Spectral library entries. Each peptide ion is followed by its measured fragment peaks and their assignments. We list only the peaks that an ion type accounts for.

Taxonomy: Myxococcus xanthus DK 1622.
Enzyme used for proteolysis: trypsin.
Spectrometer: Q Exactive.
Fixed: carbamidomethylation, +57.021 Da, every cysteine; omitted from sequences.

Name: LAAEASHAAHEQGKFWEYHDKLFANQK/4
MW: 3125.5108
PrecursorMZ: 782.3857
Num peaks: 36
256.166 534 b3
258.145 195 y2-NH3
272.125 230 AAE internal
343.162 170 AAEA internal
357.212 159 a4
385.209 208 b4
389.212 233 y3
460.252 241 y4
480.243 193 b10^2
550.795 256 y9^2
607.323 400 y5
632.327 400 y10^2
720.411 276 y6
736.353 280 y25^4
736.602 517 y25^4+i
754.113 203 y26^4
754.366 494 y26^4+i
754.614 315 y26^4+2i
789.889 160 y12^2
822.399 191 b9
848.495 349 y7
862.088 215 y21^3
862.421 407 y21^3+i
891.090 429 y22^3
914.781 466 y23^3
955.988 169 y15^2
957.803 372 y24^3
963.529 365 y8
981.475 999 y25^3
1005.153 454 y26^3
1011.493 170 y16-NH3^2
1100.578 225 y9
1153.063 208 y18^2
1188.573 238 y19^2
1224.100 170 y20^2
1263.643 188 y10
Probability: 0.99

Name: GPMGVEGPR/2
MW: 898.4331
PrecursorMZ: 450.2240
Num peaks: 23
70.066 836 Imm-P
72.082 488 Imm-V
84.045 112 Imm-E-H2O
102.056 39 Imm-E
104.053 389 Imm-M
112.087 30 Imm-R-NH3
127.087 999 a2
155.081 967 b2
158.092 23 y1-NH3
175.119 211 y1
255.145 75 y2-NH3
258.128 48 a3
268.112 40 b3-H2O
272.172 25 y2
286.122 29 b3
312.167 77 y3-NH3
329.194 342 y3
343.141 45 b4
421.713 106 y8^2
458.236 289 y4
557.306 159 y5
614.326 866 y6
745.366 537 y7
Probability: 0.99